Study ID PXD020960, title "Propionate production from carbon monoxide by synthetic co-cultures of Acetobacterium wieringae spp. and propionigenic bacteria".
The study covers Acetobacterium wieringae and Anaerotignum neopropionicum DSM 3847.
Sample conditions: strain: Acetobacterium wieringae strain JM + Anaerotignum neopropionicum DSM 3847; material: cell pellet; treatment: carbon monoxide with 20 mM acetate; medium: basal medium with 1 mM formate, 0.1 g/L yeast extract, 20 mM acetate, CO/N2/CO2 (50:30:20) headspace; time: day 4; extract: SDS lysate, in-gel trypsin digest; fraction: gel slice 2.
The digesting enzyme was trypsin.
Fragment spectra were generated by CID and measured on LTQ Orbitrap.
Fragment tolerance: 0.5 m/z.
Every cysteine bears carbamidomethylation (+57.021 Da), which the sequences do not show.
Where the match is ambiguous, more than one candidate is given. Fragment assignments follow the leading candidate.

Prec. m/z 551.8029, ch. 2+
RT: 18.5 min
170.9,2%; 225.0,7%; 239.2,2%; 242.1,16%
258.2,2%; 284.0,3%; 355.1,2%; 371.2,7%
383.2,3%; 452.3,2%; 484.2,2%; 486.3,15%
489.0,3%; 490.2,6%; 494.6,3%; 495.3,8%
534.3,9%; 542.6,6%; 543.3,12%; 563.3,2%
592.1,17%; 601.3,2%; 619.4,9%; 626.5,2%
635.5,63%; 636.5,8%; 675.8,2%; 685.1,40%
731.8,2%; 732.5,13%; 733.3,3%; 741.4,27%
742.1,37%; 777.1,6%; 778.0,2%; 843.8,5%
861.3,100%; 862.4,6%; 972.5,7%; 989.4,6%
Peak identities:
* 225.0 = b2-NH3
* 242.1 = b2
* 484.2 = b4
* 486.3 = y8-H2O(2+)
* 490.2 = y4
* 495.3 = y8(2+)
* 601.3 = y5-H2O
* 619.4 = y5
* 732.5 = y6
* 861.3 = y7
* 862.4 = y7 13C
* 972.5 = y8-NH3
* 989.4 = y8
Putative peptide: IQEIETIEK (confidence 99%)
Chemical formula: C48H83N11O18 | Intensity explained: 42% | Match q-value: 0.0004 | Protein match: Magnesium transport protein CorA (corA_2, A0A1F2PGE8) | Position in protein: 12-20 | Species: Acetobacterium wieringae | Residues the ladder does not order: T6-K9